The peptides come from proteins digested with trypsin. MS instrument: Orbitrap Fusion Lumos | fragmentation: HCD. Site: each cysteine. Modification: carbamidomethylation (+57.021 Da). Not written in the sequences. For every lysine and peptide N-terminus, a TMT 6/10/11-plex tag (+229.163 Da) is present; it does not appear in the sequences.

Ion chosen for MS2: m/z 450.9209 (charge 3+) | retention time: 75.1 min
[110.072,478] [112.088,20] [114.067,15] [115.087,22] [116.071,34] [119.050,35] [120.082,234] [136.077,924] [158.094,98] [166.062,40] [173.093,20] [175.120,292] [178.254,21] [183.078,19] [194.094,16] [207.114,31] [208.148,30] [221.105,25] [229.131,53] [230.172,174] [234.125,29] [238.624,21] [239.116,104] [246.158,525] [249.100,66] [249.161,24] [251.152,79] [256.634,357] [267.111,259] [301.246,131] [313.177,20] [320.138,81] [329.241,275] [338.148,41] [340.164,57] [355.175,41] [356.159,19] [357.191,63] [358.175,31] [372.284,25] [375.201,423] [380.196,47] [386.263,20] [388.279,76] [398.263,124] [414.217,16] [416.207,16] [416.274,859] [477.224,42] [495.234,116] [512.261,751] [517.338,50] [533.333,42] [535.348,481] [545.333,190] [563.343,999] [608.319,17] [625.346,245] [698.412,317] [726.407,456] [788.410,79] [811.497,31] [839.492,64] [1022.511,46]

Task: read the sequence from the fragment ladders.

Precursor: m/z 450.9209; charge: 3+; neutral mass: 1349.741 Da.

Reading the y ions from the C-terminus, with water plus a proton (19.018) as the start:
y1 175.120: +156.102 = R
y2 246.158: +71.038 = A
y3 375.201: +129.043 = E
y4 512.261: +137.060 = H
y5 625.346: +113.085 = L/I
y6 788.410: +163.064 = Y
y8 1022.511: +234.101 = a gap that may be A + Y, or F + S, or H + P (this step gives no order)
Spacing between the final y ion and MH+: 328.24 = V with the terminal +229.16

b series, read from the N-terminus, beginning at a proton (1.007):
b1 329.241: +328.234 = V with the terminal +229.16
b2 416.274: +87.033 = S
b3 563.343: +147.069 = F
b4 726.407: +163.064 = Y
b5 839.492: +113.085 = L/I

The peptide matched here is VSFYIHEAR; its mass is calculated as 1349.729 Da. These steps cannot tell L from I.

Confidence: near certain
Peak assignments:
563.343: b(3)
136.077: imm Y
416.274: b(2)
512.261: y(4)
246.158: y(2)
535.348: a(3)
110.072: imm H
726.407: b(4)
375.201: y(3)
256.634: y(4)^2+
698.412: a(4)
175.120: y(1)
329.241: b(1)
267.111: internal HE
625.346: y(5)
120.082: imm F
545.333: b(3)-H2O
230.172: intact tag
301.246: a(1)
398.263: b(2)-H2O
495.234: y(4)-NH3
239.116: internal HE-CO
158.094: y(1)-NH3
320.138: internal HEA-H2O
788.410: y(6)
251.152: internal IH
388.279: a(2)
249.100: internal HE-H2O
839.492: b(5)
357.191: y(3)-H2O
229.131: y(2)-NH3
380.196: internal IHE
1022.511: y(8)
338.148: internal HEA
811.497: a(5)
358.175: y(3)-NH3
313.177: y(5)^2+
112.088: imm R-NH3
608.319: y(5)-NH3
414.217: internal YIH